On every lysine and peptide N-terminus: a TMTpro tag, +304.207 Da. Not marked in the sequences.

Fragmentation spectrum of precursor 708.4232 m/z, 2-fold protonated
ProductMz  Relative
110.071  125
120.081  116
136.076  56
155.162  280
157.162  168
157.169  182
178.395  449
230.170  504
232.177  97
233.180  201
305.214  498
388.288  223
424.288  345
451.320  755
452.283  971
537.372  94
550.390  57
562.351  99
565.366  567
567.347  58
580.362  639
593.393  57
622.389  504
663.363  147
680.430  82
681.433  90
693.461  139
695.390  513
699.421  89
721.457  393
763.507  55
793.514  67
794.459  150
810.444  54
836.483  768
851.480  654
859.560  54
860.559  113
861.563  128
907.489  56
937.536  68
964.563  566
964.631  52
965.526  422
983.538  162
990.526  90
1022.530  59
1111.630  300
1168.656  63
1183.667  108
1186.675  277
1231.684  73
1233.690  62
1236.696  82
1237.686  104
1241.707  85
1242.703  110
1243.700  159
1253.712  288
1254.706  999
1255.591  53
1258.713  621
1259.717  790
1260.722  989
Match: FLGVDEK
Conf.: very high
PTMs: only the fixed ones
Formula: C53[13C]14H108N10[15N]4O18
Calculated monoisotopic mass: 1414.8317 Da
Precursor error: +0.1 ppm
Cleavages seen: 6 of 6
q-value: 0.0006
Organism: Saccharomyces cerevisiae
Precursor neutral mass: 1414.832 Da
Residues whose order the peaks leave open: none
Explained peaks:
452.283: b1
836.483: b5
451.320: y1
851.480: y5
580.362: y2
565.366: b2
964.563: y6
695.390: y3
622.389: b3
305.214: tag ion
965.526: b6
721.457: b4
424.288: a1
794.459: y4
693.461: a4
120.081: imm. F
562.351: y2-H2O
537.372: a2
699.421: precursor-H2O++
937.536: a6

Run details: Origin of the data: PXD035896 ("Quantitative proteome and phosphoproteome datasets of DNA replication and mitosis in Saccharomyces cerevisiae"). Material from Saccharomyces cerevisiae was analysed. Sample conditions: strain: W303; material: cells; genotype: wild type; medium: YEPD (yeast extract, peptone, glucose); method: TMT isobaric labelling. Enzyme: trypsin. Note that fragmentation was by HCD.